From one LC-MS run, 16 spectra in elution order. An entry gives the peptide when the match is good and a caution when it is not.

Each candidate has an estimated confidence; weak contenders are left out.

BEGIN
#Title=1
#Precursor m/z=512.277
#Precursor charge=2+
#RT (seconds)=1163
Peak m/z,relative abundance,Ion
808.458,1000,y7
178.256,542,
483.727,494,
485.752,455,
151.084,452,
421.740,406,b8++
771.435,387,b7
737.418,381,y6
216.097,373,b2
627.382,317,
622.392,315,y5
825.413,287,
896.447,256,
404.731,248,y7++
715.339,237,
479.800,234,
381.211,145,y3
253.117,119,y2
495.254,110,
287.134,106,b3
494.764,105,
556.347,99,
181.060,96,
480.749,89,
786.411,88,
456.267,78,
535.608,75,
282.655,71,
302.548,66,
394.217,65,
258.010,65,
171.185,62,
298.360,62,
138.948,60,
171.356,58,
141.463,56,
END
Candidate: SQADIKKAY
How sure: near certain, 99%
Bond coverage: 6 of 8

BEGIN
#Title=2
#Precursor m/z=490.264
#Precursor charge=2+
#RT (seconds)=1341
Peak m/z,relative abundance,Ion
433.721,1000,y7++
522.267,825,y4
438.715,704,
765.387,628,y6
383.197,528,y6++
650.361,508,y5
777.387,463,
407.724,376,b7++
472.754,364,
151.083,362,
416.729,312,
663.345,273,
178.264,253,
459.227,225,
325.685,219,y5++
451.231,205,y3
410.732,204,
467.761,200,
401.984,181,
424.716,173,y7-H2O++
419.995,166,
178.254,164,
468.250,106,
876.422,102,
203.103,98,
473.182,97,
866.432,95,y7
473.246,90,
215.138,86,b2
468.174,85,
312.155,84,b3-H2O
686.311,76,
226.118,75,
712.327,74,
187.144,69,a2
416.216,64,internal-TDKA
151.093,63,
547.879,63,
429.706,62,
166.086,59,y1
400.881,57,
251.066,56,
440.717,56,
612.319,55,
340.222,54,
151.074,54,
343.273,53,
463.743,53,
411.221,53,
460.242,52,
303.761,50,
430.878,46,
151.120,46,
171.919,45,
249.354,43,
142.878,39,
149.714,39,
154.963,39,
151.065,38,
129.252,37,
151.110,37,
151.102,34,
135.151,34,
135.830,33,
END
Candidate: ITDKAREF
How sure: near certain, 99%
Bond coverage: 6 of 7

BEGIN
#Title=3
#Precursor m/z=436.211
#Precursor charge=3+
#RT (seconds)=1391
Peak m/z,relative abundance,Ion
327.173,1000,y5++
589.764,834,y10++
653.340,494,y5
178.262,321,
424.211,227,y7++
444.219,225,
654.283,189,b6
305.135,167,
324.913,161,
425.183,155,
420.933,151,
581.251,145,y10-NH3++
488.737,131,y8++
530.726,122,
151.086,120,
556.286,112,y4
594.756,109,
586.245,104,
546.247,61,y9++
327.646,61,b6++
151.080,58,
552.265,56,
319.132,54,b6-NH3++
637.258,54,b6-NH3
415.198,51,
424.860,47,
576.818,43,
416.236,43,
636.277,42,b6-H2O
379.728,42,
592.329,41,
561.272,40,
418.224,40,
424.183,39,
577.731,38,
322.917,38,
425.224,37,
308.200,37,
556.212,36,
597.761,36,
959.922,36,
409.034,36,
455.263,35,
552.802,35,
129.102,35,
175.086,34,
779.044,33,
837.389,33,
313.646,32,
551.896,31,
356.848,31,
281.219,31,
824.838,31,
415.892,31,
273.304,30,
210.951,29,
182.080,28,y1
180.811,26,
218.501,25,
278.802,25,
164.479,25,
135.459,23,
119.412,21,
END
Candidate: KSDEGHPFRAY
How sure: near certain, 99%
Bond coverage: 7 of 10

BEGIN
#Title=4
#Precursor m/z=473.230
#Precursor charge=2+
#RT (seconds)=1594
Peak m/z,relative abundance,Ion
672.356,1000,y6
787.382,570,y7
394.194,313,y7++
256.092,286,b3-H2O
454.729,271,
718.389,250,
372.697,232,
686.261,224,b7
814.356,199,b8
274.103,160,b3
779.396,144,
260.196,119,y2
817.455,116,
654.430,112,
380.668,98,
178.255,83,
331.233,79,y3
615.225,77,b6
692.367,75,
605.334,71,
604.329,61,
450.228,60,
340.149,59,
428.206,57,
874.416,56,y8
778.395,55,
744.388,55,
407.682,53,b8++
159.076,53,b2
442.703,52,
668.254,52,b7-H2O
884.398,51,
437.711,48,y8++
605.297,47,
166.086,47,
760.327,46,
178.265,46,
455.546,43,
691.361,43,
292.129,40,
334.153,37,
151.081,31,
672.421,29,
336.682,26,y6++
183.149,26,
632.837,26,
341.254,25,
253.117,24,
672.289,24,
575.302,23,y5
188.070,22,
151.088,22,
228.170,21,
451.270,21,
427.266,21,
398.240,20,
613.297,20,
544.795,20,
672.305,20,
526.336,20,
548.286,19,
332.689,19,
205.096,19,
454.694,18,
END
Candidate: ASDPDEAKL
How sure: near certain, 99%
Bond coverage: 7 of 8
Probably co-isolated: KVIGAGKSW (2+), giving y1 205.096, b2 228.170, y2 292.129, b3 341.254, b6 526.336, b7 654.430, y7 718.389, y8 817.455

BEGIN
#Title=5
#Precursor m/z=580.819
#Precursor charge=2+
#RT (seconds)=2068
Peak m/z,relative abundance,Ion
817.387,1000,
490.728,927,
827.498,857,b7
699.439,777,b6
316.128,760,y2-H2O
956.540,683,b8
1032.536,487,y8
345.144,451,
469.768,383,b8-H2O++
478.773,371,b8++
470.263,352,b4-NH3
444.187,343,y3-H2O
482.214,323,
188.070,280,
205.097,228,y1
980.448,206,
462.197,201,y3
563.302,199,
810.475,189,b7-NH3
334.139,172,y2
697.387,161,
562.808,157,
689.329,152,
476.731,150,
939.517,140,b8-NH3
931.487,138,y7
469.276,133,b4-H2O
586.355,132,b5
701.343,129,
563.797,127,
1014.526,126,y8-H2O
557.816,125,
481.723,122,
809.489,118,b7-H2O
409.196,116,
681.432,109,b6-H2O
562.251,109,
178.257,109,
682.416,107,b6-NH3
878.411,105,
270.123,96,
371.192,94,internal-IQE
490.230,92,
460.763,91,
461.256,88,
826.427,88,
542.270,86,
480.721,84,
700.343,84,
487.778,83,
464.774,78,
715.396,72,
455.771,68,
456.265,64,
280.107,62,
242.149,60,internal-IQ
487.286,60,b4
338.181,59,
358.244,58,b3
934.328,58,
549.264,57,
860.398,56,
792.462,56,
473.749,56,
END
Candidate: KTKEVIQEW
How sure: likely, 65%
Also possible: KTKEVLQEW [long shot, 35%]
The sequence fits with Ile and with Leu.

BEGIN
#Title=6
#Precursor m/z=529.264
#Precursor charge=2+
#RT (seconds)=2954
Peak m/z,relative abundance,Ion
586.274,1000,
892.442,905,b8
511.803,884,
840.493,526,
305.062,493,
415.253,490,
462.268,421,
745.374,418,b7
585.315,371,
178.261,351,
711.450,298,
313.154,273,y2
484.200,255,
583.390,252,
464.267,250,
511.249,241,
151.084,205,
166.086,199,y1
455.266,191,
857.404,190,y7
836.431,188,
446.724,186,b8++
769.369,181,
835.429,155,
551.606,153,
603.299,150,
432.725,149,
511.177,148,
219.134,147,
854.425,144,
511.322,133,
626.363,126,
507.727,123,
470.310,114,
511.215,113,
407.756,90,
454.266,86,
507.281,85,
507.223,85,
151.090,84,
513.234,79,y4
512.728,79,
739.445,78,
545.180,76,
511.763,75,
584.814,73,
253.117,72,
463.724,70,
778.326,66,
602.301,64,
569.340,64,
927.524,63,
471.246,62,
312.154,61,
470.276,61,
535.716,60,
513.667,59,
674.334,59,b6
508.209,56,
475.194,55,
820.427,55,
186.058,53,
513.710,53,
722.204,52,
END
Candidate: ISKTDEAFF
How sure: near certain, 98%
Bond coverage: 5 of 8

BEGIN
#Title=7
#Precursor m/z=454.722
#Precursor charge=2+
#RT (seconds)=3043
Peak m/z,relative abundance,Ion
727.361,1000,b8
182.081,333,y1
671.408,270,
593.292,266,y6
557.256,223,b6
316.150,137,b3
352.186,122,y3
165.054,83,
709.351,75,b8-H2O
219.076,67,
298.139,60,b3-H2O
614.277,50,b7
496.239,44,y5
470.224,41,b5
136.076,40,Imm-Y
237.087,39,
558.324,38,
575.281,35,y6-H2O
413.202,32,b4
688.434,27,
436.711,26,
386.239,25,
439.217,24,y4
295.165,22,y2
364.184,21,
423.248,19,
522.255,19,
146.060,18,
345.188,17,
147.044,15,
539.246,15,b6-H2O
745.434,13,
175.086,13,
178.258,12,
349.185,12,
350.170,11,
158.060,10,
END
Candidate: LSDPGSGLY
How sure: near certain, 99%
Bond coverage: 6 of 8

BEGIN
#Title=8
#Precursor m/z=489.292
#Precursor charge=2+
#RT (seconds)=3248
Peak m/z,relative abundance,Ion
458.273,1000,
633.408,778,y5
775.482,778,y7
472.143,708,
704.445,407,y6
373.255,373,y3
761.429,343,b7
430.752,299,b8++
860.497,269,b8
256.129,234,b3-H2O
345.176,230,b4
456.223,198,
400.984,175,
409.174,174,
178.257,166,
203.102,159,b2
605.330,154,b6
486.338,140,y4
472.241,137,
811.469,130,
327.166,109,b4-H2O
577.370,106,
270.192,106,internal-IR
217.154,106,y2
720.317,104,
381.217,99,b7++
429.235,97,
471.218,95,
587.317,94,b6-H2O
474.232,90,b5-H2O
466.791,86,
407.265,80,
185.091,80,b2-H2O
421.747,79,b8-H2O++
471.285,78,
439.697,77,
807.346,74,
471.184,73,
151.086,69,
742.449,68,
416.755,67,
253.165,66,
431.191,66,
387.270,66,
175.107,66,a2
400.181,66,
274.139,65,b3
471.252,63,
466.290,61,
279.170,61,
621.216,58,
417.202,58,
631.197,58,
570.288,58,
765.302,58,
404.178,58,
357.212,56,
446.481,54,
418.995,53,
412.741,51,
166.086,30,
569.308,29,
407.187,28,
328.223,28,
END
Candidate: TTAAFIRVV
How sure: near certain, 99%
Bond coverage: 7 of 8

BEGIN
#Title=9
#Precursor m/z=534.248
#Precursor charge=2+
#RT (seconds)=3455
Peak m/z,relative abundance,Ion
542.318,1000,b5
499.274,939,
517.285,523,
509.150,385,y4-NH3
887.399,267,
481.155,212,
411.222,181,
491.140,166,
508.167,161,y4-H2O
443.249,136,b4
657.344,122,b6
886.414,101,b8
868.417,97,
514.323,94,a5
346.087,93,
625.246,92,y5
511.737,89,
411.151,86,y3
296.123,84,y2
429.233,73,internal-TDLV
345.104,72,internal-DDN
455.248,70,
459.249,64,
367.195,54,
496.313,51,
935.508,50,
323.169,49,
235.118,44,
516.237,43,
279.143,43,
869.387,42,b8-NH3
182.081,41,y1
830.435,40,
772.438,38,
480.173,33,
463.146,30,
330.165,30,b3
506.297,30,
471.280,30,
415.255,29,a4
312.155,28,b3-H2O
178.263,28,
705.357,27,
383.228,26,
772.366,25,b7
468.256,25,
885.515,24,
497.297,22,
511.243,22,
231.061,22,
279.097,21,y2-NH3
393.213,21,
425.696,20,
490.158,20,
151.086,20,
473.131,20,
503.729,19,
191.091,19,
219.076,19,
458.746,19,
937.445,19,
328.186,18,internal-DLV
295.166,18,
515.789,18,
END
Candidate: LTDLVDDNY
How sure: near certain, 99%
Bond coverage: 6 of 8

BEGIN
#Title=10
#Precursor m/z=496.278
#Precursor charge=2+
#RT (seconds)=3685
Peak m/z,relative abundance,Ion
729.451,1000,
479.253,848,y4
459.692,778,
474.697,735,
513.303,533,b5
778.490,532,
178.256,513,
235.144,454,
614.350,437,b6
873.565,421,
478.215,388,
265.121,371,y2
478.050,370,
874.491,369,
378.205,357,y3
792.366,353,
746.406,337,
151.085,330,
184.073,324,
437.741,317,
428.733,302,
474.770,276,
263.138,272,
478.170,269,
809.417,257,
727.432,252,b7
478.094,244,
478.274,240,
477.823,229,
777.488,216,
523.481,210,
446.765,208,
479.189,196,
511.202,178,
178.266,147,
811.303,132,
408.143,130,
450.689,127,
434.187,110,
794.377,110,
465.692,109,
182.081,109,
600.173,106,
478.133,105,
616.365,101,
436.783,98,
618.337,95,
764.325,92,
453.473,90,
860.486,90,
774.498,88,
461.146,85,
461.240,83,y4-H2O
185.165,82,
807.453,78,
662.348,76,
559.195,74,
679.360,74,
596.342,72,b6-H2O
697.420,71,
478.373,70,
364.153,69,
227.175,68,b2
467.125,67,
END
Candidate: ILTNATIM[Oxidation]V
How sure: near certain, 99%
Bond coverage: 4 of 8

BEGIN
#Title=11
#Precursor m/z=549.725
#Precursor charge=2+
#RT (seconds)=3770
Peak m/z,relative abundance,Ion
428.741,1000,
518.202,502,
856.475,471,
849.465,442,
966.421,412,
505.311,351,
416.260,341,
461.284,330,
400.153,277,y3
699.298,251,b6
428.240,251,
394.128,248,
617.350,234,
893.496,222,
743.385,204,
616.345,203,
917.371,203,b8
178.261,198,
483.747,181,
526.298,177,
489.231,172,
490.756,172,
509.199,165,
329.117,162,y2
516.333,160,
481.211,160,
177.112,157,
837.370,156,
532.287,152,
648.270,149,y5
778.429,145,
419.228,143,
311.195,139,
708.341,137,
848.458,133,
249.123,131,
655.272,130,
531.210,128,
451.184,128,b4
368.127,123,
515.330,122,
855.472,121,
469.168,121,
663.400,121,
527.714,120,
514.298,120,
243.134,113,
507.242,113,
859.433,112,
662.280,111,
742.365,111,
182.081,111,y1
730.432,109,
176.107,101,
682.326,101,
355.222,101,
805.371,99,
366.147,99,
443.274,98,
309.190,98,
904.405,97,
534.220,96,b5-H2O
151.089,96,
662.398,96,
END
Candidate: ATDYTFAM[Oxidation]Y
How sure: very likely, 90%
Bond coverage: 4 of 8

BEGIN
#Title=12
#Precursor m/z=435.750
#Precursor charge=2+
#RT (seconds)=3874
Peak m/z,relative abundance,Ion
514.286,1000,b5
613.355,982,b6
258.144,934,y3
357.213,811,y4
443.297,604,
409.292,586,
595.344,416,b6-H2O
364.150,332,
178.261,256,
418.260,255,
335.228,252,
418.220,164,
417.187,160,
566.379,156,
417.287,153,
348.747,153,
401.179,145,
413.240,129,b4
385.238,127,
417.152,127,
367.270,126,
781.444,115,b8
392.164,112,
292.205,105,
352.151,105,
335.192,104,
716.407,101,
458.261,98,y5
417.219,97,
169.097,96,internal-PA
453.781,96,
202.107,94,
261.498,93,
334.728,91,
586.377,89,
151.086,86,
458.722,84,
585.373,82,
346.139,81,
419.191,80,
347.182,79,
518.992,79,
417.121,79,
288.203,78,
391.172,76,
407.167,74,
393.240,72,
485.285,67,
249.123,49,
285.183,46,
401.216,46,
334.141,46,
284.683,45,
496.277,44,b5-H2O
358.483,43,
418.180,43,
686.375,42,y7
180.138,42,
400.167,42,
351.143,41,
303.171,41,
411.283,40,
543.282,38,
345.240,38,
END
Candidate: ALDLTVPAA
How sure: near certain, 99%
Bond coverage: 5 of 8

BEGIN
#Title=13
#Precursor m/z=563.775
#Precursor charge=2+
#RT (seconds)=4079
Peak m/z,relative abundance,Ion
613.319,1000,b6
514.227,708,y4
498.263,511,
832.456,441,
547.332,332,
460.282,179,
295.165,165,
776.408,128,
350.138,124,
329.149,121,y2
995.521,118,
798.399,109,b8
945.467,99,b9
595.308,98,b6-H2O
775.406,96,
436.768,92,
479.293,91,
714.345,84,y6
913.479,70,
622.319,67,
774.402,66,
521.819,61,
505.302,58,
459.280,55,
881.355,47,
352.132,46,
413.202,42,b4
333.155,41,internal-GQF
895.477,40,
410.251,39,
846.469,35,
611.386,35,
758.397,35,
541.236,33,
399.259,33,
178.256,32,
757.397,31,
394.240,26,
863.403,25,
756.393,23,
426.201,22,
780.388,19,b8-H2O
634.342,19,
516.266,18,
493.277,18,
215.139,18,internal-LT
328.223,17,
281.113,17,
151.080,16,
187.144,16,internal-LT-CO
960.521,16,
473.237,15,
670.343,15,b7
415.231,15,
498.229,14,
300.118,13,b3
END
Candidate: PSDLTVGQFY
How sure: near certain, 99%
Bond coverage: 6 of 9
Probably co-isolated: HLLEEPIYL (2+), giving y2 295.165, b4 493.277, y4 505.302, b5 622.319, y5 634.342, b7 832.456, b8 995.521

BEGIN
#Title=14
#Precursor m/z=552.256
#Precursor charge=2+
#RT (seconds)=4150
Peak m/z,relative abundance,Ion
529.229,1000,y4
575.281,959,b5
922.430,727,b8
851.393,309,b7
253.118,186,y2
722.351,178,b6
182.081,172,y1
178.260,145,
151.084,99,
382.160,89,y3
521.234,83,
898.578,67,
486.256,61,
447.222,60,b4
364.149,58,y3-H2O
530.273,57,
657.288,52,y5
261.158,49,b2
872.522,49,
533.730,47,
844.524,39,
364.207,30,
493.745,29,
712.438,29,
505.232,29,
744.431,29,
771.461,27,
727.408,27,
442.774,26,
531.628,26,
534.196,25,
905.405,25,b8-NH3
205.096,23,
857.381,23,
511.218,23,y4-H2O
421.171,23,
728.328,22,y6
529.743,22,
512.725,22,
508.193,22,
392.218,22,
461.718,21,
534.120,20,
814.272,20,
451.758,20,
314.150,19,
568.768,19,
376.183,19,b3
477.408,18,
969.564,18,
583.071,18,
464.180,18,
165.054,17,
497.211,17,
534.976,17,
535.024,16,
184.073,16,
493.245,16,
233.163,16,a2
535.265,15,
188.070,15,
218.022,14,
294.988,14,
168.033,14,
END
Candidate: FIDAQFEAY
How sure: near certain, 99%
Bond coverage: 7 of 8

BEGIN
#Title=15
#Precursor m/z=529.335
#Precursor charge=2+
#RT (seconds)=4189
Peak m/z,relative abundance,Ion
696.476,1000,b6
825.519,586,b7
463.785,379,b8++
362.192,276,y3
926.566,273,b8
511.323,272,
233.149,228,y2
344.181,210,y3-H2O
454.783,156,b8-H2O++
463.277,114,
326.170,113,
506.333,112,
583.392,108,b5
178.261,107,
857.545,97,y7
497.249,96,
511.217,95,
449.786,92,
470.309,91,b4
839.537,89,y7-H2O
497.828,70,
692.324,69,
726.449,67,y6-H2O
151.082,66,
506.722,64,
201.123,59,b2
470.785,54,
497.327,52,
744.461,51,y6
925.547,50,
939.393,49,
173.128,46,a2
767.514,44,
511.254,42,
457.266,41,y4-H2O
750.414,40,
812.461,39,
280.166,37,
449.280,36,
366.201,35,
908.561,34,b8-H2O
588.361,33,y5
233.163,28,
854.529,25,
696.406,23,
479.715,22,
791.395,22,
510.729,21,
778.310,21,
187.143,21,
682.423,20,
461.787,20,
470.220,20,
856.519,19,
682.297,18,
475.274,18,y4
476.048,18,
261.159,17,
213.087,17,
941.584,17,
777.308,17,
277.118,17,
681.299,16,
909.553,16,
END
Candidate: VTIRLLETI
How sure: near certain, 99%
Bond coverage: 7 of 8

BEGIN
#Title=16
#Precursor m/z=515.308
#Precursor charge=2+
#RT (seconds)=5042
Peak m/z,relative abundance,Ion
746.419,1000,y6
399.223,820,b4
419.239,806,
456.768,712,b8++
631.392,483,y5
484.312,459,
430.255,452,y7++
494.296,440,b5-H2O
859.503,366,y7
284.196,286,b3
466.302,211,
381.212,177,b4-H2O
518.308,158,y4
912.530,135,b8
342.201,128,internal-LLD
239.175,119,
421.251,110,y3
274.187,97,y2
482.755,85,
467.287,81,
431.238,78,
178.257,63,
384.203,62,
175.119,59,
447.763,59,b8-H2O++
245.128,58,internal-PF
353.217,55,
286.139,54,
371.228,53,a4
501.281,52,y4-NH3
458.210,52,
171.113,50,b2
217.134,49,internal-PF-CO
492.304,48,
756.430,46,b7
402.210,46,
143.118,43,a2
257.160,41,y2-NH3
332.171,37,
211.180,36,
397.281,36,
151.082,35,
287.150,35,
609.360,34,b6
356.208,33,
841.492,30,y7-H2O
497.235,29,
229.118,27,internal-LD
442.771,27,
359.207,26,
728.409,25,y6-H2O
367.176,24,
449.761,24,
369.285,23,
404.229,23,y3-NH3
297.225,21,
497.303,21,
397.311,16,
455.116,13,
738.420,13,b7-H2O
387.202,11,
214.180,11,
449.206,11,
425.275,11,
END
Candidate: GLLDLPFRV
How sure: near certain, 99%
Bond coverage: 7 of 8

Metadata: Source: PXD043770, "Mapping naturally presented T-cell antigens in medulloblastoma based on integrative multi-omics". Species of origin: Homo sapiens. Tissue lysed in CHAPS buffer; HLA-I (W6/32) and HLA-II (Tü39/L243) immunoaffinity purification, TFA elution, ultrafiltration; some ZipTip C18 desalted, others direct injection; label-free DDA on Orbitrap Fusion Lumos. Experimental condition: material: brain tumor tissue; clinical group: medulloblastoma; extract: HLA class I immunoprecipitation (W6/32). Undigested sample; no protease applied. Spectra were recorded on Orbitrap Fusion Lumos using CID fragmentation.